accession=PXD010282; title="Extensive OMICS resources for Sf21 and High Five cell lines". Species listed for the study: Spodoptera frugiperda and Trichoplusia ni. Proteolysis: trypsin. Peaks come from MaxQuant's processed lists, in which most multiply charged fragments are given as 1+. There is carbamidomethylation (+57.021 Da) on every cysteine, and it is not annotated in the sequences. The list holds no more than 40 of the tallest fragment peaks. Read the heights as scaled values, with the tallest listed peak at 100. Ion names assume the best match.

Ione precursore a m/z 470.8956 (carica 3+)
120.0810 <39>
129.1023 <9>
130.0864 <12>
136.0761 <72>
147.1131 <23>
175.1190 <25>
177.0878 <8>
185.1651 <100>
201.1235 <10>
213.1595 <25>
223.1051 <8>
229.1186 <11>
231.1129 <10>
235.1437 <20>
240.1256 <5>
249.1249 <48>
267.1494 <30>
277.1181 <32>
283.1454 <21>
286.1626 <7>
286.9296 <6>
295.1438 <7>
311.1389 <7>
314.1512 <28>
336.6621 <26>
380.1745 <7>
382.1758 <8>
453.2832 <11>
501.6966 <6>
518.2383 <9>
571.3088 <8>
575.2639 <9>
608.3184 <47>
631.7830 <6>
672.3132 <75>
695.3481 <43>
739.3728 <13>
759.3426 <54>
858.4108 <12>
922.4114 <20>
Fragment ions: {"185.1651": "a(2)", "672.3132": "y(6)", "136.0761": "immonium Y", "759.3426": "y(7)", "608.3184": "y(6)-64", "695.3481": "y(7)-64", "120.0810": "immonium F", "277.1181": "y(2)-17", "336.6621": "y(6)^2+", "213.1595": "b(2)", "147.1131": "y(1)", "283.1454": "internal-FY-28", "922.4114": "y(8)", "739.3728": "b(6)", "130.0864": "y(1)-17", "858.4108": "y(8)-64", "229.1186": "internal-VE", "201.1235": "internal-VE-28", "129.1023": "y(1)-18", "518.2383": "y(4)", "575.2639": "y(5)", "380.1745": "y(7)^2+", "311.1389": "internal-FY"}
Likeliest peptide: LVEFYSPGHSM(ox)K
Assignment confidence: confident
Modified residues: oxidation on M11; Theoretical neutral mass: 1409.6649 Da; Matched intensity: 74%; Bonds covered: 7 of 11; Source protein: Multidrug resistance-associated protein 4-like (LOC113493562, A0A7E5VGG8); Species: Trichoplusia ni; Measured neutral mass: 1409.665 Da